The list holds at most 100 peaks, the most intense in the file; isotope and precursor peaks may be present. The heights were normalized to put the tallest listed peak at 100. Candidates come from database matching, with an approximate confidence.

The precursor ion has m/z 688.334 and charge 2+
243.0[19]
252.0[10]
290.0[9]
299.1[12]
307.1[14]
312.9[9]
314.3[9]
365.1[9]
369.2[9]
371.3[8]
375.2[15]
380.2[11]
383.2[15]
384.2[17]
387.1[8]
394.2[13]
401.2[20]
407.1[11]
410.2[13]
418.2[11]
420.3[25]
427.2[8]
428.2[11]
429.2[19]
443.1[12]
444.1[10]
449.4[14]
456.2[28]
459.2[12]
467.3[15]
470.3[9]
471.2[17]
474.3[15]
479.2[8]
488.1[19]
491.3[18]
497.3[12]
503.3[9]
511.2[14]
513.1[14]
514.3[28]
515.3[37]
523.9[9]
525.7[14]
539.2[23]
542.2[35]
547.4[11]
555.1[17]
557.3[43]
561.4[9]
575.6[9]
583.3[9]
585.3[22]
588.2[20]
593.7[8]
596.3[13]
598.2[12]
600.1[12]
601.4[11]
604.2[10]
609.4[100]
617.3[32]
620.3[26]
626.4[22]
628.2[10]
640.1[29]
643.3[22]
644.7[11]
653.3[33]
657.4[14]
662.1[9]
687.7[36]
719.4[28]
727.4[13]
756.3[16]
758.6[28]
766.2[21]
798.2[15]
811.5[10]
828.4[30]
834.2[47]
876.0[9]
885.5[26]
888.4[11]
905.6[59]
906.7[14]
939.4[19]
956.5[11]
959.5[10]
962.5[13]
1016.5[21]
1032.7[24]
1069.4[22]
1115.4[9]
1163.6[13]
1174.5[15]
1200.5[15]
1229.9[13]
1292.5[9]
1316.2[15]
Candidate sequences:
* ASPSQADVEAIC(+57.02)K	0.99
PTMs: carbamidomethylation on C12; Elemental formula: C56H94N16O22S; Intensity explained: 28%; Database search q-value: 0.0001; Observed mass: 1374.653 Da
Peak assignments: 307.1 y2, 420.3 y3, 491.3 y4, 620.3 y5, 719.4 y6, 834.2 y7, 905.6 y8, 609.4 y11++, 471.2 b5, 542.2 b6, 657.4 b7, 756.3 b8, 885.5 b9, 956.5 b10, 1069.4 b11, 939.4 b10-NH3, 906.7 y8 isotope

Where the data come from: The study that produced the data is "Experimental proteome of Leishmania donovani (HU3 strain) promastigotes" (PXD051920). Source species: Leishmania donovani. Mid-log promastigotes lysed in SDS/urea buffer; S-Trap trypsin digestion or short-run SDS-PAGE in-gel digestion with trypsin or chymotrypsin; C18 desalting; nanoLC (180 min gradient, C18) on LTQ-Orbitrap Velos Pro, top-20 DDA with dynamic exclusion. Recorded for this sample: strain: HU3; material: promastigote cells; time: mid-logarithmic growth phase; medium: RPMI with 10% fetal bovine serum and hemin. Proteolysis: trypsin. The mass spectrometer used for acquisition was LTQ Orbitrap Velos. Fragment m/z values are accurate only to about 0.5.